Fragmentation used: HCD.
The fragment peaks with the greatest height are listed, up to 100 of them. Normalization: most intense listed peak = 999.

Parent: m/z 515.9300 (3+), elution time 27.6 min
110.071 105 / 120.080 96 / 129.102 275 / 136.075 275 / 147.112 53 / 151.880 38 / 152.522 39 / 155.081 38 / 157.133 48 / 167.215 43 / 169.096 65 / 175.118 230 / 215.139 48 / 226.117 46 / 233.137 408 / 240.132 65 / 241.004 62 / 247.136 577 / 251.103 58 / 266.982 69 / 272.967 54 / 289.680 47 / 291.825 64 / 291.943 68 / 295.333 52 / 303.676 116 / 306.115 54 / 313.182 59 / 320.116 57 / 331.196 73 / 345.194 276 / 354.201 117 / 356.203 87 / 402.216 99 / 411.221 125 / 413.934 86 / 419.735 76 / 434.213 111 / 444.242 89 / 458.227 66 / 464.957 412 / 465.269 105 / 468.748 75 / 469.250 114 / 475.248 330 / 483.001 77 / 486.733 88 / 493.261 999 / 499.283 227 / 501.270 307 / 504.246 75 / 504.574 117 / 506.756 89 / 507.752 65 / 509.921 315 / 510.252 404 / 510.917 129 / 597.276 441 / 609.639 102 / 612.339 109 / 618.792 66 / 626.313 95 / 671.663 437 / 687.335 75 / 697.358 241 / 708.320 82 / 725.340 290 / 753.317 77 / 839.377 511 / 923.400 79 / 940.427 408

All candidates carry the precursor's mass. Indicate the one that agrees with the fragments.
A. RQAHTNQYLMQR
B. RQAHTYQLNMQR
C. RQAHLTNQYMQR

The answer is C. Matched b and y ions: 5 for A, 5 for B and 13 for C.

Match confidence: very high
Labelled peaks: y1 at 175.118, y3 at 434.213, y4 at 597.276, y5 at 725.340, y6 at 839.377, y7 at 940.427, b3 at 356.203, b4 at 493.261, b4^2+ at 247.136, b5^2+ at 303.676, b6^2+ at 354.201, b7^2+ at 411.221, b8^2+ at 475.248, y5-17 at 708.320, y7-17 at 923.400, b6-18^2+ at 345.194, b7-18^2+ at 402.216, a4 at 465.269, precursor-18^3+ at 509.921, precursor-17^3+ at 510.252, int(LT) at 215.139, imm H at 110.071, imm Y at 136.075